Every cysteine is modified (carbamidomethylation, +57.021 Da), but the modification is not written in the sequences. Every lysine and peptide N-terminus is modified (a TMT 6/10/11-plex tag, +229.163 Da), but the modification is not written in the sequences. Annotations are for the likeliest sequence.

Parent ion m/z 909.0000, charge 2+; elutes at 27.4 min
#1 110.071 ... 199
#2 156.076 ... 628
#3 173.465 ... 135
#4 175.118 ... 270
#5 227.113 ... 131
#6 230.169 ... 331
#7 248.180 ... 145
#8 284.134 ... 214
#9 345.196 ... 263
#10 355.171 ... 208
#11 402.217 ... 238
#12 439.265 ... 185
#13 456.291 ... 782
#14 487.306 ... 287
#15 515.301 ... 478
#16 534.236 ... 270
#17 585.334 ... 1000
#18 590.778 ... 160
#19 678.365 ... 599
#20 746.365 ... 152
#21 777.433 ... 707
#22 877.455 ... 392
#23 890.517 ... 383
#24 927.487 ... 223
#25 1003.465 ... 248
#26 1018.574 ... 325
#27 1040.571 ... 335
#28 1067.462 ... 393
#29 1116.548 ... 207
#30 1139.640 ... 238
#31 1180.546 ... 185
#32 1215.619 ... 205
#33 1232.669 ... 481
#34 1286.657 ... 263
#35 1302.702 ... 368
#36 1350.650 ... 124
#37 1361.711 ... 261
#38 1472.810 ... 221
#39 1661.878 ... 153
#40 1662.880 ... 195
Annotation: 585.334 y5+, 456.291 y4+, 777.433 b5+, 678.365 b4+, 1232.669 b9+, 515.301 b3+, 890.517 b6+, 1302.702 y11+, 1040.571 y9+, 230.169 whole tag, 1018.574 b7+, 487.306 a3+, 175.118 y1+, 345.196 b1+, 1361.711 b10+, 402.217 b2+, 1139.640 y10+, 927.487 y8+, 1472.810 y13+, 439.265 y4-NH3+
Leading candidate: N[+0.9840]GIYVIQVDEPALR
Chance of being right: 0.99
Lower-ranked matches: none in contention
Mods: deamidation on N1 | Elemental formula: C79[13C]4H134N19[15N]O25 | Backbone bonds with an ion: 10 of 13 | Source protein: 5-methyltetrahydropteroyltriglutamate--homocysteine S-methyltransferase (CTHT_0023250, G0S4R4) | Position in protein: 601-614 | Neutral mass: 1815.985 Da | Order not shown by the fragments: V8-D9, P11-L13

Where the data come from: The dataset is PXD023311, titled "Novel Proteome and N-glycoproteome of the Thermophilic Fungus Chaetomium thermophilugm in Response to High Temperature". The sample analysed here came from Thermochaetoides thermophila. The sample: strain: CGMCC 3.17990; material: mycelium; medium: CCM medium; time: 3 days growth; temperature: 30, 50 and 55 °C mixed in one TMT set; fraction: 12. The protein sample was treated with trypsin for digestion. Acquisition: HCD on Q Exactive Plus.